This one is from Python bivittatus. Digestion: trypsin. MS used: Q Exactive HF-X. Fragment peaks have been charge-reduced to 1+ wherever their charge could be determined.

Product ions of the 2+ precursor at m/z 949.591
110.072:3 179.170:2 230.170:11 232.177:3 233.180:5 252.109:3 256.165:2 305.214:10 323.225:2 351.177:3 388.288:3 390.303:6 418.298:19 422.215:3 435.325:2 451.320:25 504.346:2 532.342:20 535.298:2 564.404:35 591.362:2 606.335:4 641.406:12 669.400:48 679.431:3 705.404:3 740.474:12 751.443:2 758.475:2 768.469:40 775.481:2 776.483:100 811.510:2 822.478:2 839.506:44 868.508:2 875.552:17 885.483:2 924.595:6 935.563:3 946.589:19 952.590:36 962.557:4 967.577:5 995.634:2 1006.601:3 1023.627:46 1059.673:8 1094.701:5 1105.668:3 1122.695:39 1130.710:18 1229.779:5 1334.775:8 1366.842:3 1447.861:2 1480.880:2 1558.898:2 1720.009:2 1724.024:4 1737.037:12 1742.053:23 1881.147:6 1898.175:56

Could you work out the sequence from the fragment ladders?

Precursor: m/z 949.591; charge: 2+; neutral mass: 1897.167 Da.

y ladder, starting at 19.018 for water plus a proton, read from the C-terminus:
y1 451.320: +432.302 = K(+304.21)
y2 564.404: +113.084 = L/I
y3 679.431: +115.027 = D
y4 776.483: +97.052 = P
y5 875.552: +99.069 = V
y6 946.589: +71.037 = A
y7 1059.673: +113.084 = L/I
y8 1130.710: +71.037 = A
y9 1229.779: +99.069 = V
y10 1366.842: +137.063 = H
y11 1480.880: +114.038 = N
MH+ exceeds the last y ion by 417.29, corresponding to L/I with the terminal +304.21

b series (read from the N-terminus; start 1.007, a proton):
b1 418.298: +417.291 = L/I with the terminal +304.21
b2 532.342: +114.044 = N
b3 669.400: +137.058 = H
b4 768.469: +99.069 = V
b5 839.506: +71.037 = A
b6 952.590: +113.084 = L/I
b7 1023.627: +71.037 = A
b8 1122.695: +99.068 = V
b10 1334.775: +212.080 = a gap, perhaps D + P
b11 1447.861: +113.086 = L/I
Mass difference, last b ion to MH+ minus H2O: 432.30 = K(+304.21)

Match: [+304.2071]-LNHVAIAVPDLK[+304.2071], calculated mass 1897.165 Da. The ladders do not distinguish L from I.

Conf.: 0.99
Peaks accounted for: 110.072 imm. H; 252.109 internal-NH; 256.165 internal-AIA; 305.214 whole tag; 351.177 internal-NHV; 390.303 a1; 418.298 b1; 422.215 internal-NHVA; 451.320 y1; 504.346 a2; 532.342 b2; 564.404 y2; 641.406 a3; 669.400 b3; 679.431 y3; 740.474 a4; 751.443 b4-NH3; 758.475 y4-H2O; 768.469 b4; 776.483 y4; 811.510 a5; 822.478 b5-NH3; 839.506 b5; 875.552 y5; 924.595 a6; 935.563 b6-NH3; 946.589 y6; 952.590 b6; 995.634 a7; 1006.601 b7-NH3; 1023.627 b7; 1059.673 y7; 1094.701 a8; 1105.668 b8-NH3; 1122.695 b8; 1130.710 y8; 1229.779 y9; 1334.775 b10; 1366.842 y10; 1447.861 b11; 1480.880 y11; 1898.175 prec